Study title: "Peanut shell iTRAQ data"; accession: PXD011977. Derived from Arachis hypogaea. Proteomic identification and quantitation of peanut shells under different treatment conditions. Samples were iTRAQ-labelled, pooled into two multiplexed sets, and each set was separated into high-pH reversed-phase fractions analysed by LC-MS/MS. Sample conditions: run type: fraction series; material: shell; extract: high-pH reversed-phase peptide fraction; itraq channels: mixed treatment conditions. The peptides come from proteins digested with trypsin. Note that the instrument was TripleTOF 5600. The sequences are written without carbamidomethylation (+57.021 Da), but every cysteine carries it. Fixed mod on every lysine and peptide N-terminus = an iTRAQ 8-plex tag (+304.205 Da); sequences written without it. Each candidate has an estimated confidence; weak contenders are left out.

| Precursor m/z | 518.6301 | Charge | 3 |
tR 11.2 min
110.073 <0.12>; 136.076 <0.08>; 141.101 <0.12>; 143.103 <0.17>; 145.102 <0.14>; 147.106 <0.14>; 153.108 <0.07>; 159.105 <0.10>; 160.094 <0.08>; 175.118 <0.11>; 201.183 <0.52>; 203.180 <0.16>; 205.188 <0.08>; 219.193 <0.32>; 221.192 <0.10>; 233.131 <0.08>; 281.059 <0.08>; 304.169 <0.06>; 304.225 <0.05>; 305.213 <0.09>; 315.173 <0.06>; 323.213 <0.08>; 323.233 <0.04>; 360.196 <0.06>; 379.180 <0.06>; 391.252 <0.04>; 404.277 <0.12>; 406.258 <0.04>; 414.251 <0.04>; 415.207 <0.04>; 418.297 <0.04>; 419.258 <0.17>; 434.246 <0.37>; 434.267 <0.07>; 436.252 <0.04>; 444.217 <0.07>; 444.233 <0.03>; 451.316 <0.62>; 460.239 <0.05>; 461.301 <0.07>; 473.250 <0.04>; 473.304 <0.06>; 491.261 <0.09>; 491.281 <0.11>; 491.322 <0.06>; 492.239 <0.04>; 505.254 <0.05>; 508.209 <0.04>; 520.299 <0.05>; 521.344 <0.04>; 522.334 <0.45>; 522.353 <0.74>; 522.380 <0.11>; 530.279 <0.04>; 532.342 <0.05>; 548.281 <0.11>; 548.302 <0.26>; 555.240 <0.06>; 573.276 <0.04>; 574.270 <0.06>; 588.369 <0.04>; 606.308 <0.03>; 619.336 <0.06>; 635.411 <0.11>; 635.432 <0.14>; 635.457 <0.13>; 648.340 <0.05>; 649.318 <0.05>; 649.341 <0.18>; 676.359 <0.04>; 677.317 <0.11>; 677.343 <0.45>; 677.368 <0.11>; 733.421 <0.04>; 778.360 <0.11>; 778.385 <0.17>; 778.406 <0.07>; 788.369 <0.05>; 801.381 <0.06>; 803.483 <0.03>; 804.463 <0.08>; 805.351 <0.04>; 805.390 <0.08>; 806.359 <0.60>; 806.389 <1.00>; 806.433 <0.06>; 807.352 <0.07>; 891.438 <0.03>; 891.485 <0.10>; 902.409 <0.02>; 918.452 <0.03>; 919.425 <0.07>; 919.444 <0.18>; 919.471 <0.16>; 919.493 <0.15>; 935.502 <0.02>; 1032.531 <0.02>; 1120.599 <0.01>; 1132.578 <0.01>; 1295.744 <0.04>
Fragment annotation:
  305.21 tag ion
  406.26 a1
  451.32 y1
  491.28 b2
  520.30 a3
  522.35 y2
  530.28 b3-H2O
  548.30 b3
  635.43 y3
  677.34 b4
  788.37 b5-H2O
  806.39 b5
  919.47 b6
  1032.53 b7
Assignment: EGGEEIIAK
Match probability: 99%
Monoisotopic mass: 1552.8922 Da
Share of listed intensity explained: 31%
Backbone bonds with an ion: 7 of 8
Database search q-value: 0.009
Protein: Alpha-1,4 glucan phosphorylase (Ahy_A10g047551, A0A445B2U3)
Residues: 555-563
Observed mass: 1552.868 Da
Residues the ladder does not order: E1-G2